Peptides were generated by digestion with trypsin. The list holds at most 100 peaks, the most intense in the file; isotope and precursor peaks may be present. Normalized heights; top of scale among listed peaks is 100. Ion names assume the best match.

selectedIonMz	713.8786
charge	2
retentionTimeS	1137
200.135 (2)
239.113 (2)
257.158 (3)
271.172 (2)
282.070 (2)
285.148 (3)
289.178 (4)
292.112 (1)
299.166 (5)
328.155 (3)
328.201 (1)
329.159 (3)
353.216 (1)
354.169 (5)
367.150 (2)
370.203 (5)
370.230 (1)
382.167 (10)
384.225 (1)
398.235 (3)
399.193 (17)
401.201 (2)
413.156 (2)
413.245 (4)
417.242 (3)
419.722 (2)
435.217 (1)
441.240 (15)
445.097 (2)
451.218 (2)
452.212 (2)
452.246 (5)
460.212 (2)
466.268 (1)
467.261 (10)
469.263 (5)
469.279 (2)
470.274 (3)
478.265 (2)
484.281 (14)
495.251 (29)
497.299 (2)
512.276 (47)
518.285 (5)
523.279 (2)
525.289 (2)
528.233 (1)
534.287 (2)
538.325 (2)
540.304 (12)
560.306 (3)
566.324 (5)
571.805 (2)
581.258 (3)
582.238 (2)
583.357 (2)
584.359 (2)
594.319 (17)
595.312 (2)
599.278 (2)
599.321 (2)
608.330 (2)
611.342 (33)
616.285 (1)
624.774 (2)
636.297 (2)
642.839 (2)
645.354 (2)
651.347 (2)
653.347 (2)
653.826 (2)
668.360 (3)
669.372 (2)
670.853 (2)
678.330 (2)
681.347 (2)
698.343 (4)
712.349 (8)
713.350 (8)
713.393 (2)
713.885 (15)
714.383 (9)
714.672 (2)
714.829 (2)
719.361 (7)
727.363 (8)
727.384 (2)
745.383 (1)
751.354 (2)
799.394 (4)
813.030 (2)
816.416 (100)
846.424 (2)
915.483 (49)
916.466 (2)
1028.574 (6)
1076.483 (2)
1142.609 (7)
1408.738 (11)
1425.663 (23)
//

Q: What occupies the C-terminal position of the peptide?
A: A (alanine).

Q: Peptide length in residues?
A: Number of residues: 16.

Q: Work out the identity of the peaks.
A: [(289.18, "y3"), (417.24, "y5"), (518.29, "y6"), (719.36, "y8"), (816.42, "y9"), (915.48, "y10"), (1028.57, "y11"), (1142.61, "y12"), (571.81, "y12++"), (642.84, "y14++"), (285.15, "b4"), (399.19, "b5"), (512.28, "b6"), (611.34, "b7"), (271.17, "y3-H2O"), (799.39, "y9-NH3"), (382.17, "b5-NH3"), (495.25, "b6-NH3"), (594.32, "b7-NH3"), (257.16, "a4"), (484.28, "a6"), (299.17, "int. ANI"), (328.16, "int. AAAN"), (370.20, "int. AANI"), (398.24, "int. ANIV"), (528.23, "int. PNSTGA")]

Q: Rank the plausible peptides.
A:
- AAAANIVPNSTGAAKA	99%

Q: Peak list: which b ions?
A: b4, b5, b6 and b7.

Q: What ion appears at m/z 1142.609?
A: m/z 1142.609 corresponds to y12, i.e. the last 12 residues (NIVPNSTGAAKA), charge 1+.

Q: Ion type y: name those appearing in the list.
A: y3, y5, y6, y8, y9, y10, y11, y12 and y14.